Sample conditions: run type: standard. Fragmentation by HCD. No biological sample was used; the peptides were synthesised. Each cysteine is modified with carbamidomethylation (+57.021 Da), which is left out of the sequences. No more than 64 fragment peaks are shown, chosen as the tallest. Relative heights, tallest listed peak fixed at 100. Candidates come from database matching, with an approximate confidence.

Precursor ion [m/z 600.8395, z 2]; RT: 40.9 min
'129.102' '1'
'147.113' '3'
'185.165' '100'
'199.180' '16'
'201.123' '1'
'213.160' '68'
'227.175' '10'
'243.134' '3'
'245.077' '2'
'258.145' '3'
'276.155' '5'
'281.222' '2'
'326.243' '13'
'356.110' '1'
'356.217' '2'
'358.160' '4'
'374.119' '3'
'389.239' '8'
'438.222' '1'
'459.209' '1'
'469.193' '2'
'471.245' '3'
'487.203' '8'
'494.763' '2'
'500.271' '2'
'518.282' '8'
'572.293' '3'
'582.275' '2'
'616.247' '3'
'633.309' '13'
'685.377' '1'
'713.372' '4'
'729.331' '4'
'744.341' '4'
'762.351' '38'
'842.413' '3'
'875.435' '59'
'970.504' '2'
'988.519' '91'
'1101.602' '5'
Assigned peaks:
129.102  y1-H2O
147.113  y1
185.165  a2
199.180  int. II-CO
213.160  b2
227.175  int. II
243.134  int. LE
245.077  int. ED
258.145  y2-H2O
276.155  y2
326.243  b3
356.110  int. EDE-H2O
356.217  int. ILE
358.160  int. LED
374.119  int. EDE
389.239  y3
438.222  y7++
471.245  int. ILED
487.203  int. LEDE
494.763  y8++
500.271  y4-H2O
518.282  y4
633.309  y5
744.341  y6-H2O
762.351  y6
875.435  y7
970.504  y8-H2O
988.519  y8
1101.602  y9
Top candidate: VIILEDELEK
P(correct): 99%
Modified residues: none | Elemental formula: C54H93N11O19 | Calculated monoisotopic mass: 1199.6649 Da | Mass error: -0.4 ppm | Backbone bonds with an ion: 9 of 9 | Observed mass: 1199.664 Da | Stretches of unproven order: none